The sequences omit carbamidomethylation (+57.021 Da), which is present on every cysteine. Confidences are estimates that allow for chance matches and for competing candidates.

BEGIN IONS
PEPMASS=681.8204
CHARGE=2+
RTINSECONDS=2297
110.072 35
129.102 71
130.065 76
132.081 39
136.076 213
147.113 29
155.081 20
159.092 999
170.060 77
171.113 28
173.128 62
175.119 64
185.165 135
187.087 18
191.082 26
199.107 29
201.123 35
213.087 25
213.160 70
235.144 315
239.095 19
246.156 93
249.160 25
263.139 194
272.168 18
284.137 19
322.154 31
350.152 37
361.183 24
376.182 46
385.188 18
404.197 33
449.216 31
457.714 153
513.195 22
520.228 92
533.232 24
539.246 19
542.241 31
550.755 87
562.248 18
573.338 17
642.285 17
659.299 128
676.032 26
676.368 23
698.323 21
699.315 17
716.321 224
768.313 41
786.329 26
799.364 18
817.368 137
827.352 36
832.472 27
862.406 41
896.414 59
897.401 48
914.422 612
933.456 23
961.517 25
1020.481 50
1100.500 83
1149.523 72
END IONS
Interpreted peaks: 129.102 (y1-H2O), 136.076 (imm. Y), 147.113 (y1), 155.081 (internal GP), 159.092 (imm. W), 171.113 (internal PT-CO), 199.107 (internal PT), 235.144 (a2), 263.139 (b2), 284.137 (internal WP), 350.152 (y7-NH3²⁺), 376.182 (y3), 385.188 (internal WPT), 449.216 (b3), 457.714 (y9²⁺), 513.195 (internal PGEND), 539.246 (internal PTGPGE), 542.241 (y10-NH3²⁺), 550.755 (y10²⁺), 562.248 (y5), 659.299 (y6), 716.321 (y7), 799.364 (y8-H2O), 817.368 (y8), 896.414 (y9-H2O), 897.401 (y9-NH3), 914.422 (y9), 1100.500 (y10)
Top hit: VYWPTGPGENDK
Certainty: 99%
Competing matches: none close
Modifications: none | Chemical formula: C62H87N15O20 | Calculated monoisotopic mass: 1361.6252 Da | Matched intensity: 71% | Backbone bonds with an ion: 8 of 11 | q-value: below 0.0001 | Order taken from the database: V1-Y2, G8-E9, N10-D11

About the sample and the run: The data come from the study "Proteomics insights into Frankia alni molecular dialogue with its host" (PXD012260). organism=Frankia alni ACN14a. Sample details: strain: ACN14a. Proteolysis: trypsin. Mass spectrometer used: Q Exactive.